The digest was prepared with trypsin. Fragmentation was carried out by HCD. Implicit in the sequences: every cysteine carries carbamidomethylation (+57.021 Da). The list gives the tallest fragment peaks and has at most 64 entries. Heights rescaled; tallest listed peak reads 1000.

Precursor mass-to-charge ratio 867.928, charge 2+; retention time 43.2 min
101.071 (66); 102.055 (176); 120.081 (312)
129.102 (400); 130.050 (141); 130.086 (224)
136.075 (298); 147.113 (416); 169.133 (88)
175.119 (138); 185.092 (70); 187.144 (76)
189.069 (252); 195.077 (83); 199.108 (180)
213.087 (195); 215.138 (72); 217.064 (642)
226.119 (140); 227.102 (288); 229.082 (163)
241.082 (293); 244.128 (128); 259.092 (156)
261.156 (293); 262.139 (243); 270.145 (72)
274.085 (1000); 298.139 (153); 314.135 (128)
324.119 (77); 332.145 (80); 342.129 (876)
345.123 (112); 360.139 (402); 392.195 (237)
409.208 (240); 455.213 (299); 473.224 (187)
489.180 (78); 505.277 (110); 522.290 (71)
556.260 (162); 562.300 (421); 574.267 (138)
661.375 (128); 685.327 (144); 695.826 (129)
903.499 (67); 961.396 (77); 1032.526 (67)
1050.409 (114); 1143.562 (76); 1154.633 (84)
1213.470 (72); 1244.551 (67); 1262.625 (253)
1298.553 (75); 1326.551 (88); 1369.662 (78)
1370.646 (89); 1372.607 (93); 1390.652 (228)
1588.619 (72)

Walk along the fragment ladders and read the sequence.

Converting the precursor at m/z 867.928 (2+) to neutral mass gives 1733.841 Da.

Reading the y ions from the C-terminus, with water plus a proton (19.018) as the start:
y1 147.113: +128.095 = K
y2 261.156: +114.043 = N
y3 392.195: +131.039 = M
y4 505.277: +113.082 = L/I
y5 562.300: +57.023 = G
y6 661.375: +99.075 = V
y8 903.499: +242.124 = possibly E + L/I, or K + N
y9 1032.526: +129.027 = E
y11 1262.625: +230.099 = possibly E + T, or M + V
Remaining mass between the last y ion and MH+: 472.22 = unidentified residues

For the b series, read from the N-terminus and start from a proton (1.007):
b1 130.050: +129.043 = perhaps E
b2 259.092: +129.042 = E
b3 360.139: +101.047 = T
b4 473.224: +113.085 = L/I
b5 574.267: +101.043 = T
b? 961.396: +387.129 = unidentified residues

b 574.267 plus y 1032.526 differs from the neutral mass plus two protons by 129.06 = E
b 961.396 plus y 903.499 differs from the neutral mass plus two protons by 129.04 = E
b 961.396 plus y 661.375 differs from the neutral mass plus two protons by 113.09 = L/I

Together the steps give <129.043>ETLTEEELVGLMNK, with each open stretch written as its mass. L is written for L/I.

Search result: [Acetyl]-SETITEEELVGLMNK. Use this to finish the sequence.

[Acetyl]-S weighs 129.043, for the gap of 129.043.
The peptide's calculated mass is 1733.839 Da.

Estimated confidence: 0.99
Fragment annotation: 102.055 a1, 129.102 y1-H2O, 130.050 b1, 130.086 y1-NH3, 147.113 y1, 187.144 int(TI-CO), 215.138 int(TI), 241.082 b2-H2O, 244.128 y2-NH3, 259.092 b2, 261.156 y2, 332.145 a3, 342.129 b3-H2O, 360.139 b3, 392.195 y3, 455.213 b4-H2O, 473.224 b4, 489.180 int(TEEE), 505.277 y4, 556.260 b5-H2O, 562.300 y5, 574.267 b5, 661.375 y6, 903.499 y8, 961.396 b8, 1032.526 y9, 1143.562 y10-H2O, 1262.625 y11